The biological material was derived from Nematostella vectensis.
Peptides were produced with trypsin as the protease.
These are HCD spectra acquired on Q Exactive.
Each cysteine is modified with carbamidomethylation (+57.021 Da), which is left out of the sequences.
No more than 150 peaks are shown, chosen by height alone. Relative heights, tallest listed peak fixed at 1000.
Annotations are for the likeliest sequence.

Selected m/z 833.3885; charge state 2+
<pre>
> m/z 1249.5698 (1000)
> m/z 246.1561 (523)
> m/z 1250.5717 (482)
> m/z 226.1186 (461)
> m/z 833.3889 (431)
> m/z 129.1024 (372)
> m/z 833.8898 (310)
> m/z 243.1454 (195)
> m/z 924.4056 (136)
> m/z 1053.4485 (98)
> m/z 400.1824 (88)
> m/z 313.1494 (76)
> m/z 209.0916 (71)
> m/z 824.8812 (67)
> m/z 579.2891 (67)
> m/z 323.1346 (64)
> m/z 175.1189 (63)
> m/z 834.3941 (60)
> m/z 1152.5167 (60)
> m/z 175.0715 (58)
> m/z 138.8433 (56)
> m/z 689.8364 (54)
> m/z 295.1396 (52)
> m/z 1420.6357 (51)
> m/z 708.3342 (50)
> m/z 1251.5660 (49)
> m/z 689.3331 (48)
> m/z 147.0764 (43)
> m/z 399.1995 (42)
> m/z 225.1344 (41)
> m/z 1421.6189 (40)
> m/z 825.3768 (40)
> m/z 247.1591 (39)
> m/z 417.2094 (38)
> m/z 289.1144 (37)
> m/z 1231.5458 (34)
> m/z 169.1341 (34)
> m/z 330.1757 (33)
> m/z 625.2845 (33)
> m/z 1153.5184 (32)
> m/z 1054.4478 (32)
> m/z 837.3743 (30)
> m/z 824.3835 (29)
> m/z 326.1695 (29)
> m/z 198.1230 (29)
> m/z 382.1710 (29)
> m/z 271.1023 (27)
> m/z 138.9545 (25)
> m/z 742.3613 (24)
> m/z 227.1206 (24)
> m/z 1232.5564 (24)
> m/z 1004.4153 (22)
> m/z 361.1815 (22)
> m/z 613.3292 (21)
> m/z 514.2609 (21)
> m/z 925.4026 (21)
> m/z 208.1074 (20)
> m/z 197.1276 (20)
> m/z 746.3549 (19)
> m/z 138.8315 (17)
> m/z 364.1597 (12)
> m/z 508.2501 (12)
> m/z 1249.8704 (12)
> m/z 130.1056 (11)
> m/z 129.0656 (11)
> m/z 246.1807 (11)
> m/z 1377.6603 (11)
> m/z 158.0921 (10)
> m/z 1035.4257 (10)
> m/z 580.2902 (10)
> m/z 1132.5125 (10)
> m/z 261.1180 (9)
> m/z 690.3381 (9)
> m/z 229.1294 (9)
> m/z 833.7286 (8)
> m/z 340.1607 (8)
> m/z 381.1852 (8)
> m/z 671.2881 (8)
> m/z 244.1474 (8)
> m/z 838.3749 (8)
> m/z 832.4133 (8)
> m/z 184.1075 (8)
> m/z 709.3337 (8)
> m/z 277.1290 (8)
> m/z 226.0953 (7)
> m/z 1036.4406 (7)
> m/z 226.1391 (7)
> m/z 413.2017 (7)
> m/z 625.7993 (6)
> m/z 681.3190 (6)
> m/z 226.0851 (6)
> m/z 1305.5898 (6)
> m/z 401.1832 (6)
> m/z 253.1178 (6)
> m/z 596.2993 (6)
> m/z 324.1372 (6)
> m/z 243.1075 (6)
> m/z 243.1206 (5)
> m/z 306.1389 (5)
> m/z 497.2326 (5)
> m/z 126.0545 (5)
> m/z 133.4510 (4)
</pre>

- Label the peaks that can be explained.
  175.1189 -> y1 +R, 246.1561 -> y2 +A, 361.1815 -> y3 +D, 508.2501 -> y4 +F, 579.2891 -> y5 +A, 708.3342 -> y6 +E, 837.3743 -> y7 +E, 924.4056 -> y8 +S, 1053.4485 -> y9 +E, 1152.5167 -> y10 +V, 1249.5698 -> y11 +P, 625.2845 -> y11++, 1377.6603 -> y12 +K, 689.3331 -> y12++, 746.3549 -> y13++ +N, 175.0715 -> b2 +SS, 289.1144 -> b3 +N, 417.2094 -> b4 +K, 514.2609 -> b5 +P, 613.3292 -> b6 +V, 1305.5898 -> b12, 1420.6357 -> b13 +D, 158.0921 -> y1-NH3, 229.1294 -> y2-NH3, 271.1023 -> b3-H2O, 399.1995 -> b4-H2O, 400.1824 -> b4-NH3, 497.2326 -> b5-NH3, 596.2993 -> b6-NH3, 147.0764 -> a2, 261.1180 -> a3, 824.3835 -> precursor-H2O++, 824.8812 -> precursor-NH3++, 833.3889 -> precursor++, 169.1341 -> int(PV-CO), 197.1276 -> int(PV), 243.1454 -> int(NK), 326.1695 -> int(PVE), 330.1757 -> int(SNK), 413.2017 -> int(PVES), 671.2881 -> int(PVESEE), 244.1474 -> int(NK) isotope, 247.1591 -> y2 isotope, 401.1832 -> b4-NH3 isotope, 580.2902 -> y5 isotope, 689.8364 -> y12++ isotope, 690.3381 -> y12++ 2nd isotope, 709.3337 -> y6 isotope, 825.3768 -> precursor-NH3++ isotope, 833.8898 -> precursor++ isotope, 834.3941 -> precursor++ 2nd isotope, 838.3749 -> y7 isotope, 925.4026 -> y8 isotope, 1054.4478 -> y9 isotope, 1153.5184 -> y10 isotope, 1250.5717 -> y11 isotope, 1251.5660 -> y11 2nd isotope

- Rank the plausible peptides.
    SSNKPVESEEAFDAR: confident

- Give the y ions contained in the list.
  y1, y2, y3, y4, y5, y6, y7, y8, y9, y10, y11, y12 and y13.

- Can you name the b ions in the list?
  b2, b3, b4, b5, b6, b12 and b13.